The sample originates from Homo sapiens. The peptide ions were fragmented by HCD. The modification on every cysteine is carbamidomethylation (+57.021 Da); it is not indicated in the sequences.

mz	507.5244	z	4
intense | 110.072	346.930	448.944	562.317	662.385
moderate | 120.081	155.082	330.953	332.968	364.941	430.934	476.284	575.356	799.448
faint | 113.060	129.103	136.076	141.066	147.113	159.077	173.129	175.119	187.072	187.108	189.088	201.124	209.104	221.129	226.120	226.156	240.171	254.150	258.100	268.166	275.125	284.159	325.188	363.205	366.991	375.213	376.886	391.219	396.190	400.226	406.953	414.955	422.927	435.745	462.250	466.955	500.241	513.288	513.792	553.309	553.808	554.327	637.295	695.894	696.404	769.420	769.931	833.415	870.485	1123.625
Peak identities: 562.317 is y11^2, 110.072 is immonium H, 662.385 is y6, 476.284 is y4, 575.356 is y5, 799.448 is y7, 1123.625 is y11, 400.226 is y7^2, 870.485 is y8, 175.119 is y1, 363.205 is y3, 637.295 is b5, 254.150 is int PGV, 695.894 is y14^2, 513.792 is y10^2, 325.188 is int GIPG, 553.808 is y11-17^2, 375.213 is y11^3, 396.190 is b7^2, 553.309 is y11-18^2, 226.120 is b2, 268.166 is int PGI, 500.241 is b4, 391.219 is y7-18^2, 462.250 is int PGVAH, 435.745 is y8^2
Candidate peptides:
  PQHHHPGIPGVAHSVISTR, probability 99%
Modifications: none
Formula: C89H139N31O24
Intensity explained: 41%
Cleavages seen: 13 of 18
Protein match: Nuclear factor 1 B-type (NFIB, O00712)
Measured neutral mass: 2026.068 Da
Order not shown by the fragments: P1-Q2, P6-G7, G10-V11, S17-T18